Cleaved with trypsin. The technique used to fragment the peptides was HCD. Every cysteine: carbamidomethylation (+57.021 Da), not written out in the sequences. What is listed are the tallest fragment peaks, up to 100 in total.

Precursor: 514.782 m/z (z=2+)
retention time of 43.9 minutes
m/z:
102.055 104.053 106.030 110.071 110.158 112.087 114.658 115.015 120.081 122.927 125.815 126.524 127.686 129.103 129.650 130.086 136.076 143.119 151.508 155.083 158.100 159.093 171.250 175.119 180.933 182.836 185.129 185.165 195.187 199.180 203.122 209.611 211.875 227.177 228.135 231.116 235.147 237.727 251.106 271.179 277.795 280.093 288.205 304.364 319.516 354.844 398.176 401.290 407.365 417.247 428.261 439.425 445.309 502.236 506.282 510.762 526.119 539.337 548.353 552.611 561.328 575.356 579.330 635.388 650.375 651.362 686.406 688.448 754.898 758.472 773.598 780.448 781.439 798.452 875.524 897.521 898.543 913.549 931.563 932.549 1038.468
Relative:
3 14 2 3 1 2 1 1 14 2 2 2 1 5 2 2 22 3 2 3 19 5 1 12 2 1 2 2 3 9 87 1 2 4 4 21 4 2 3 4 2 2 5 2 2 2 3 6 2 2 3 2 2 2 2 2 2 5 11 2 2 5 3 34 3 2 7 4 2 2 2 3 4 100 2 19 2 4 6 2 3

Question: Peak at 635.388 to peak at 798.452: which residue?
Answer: Measured gap 163.064 versus residue mass 163.063: a match to tyrosine (Y).

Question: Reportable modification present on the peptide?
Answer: No modifications to list.

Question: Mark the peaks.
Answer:
175.119	y1
288.205	y2
401.290	y3
548.353	y4
635.388	y5
798.452	y6
897.521	y7
231.116	b2
271.179	y2-NH3
780.448	y6-H2O
203.122	a2
199.180	int IL-CO
227.177	int IL
104.053	immonium M
112.087	immonium R-NH3
120.081	immonium F
136.076	immonium Y

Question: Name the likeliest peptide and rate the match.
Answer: MVYSFILR
P(correct): 99%

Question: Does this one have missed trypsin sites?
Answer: Count: 0.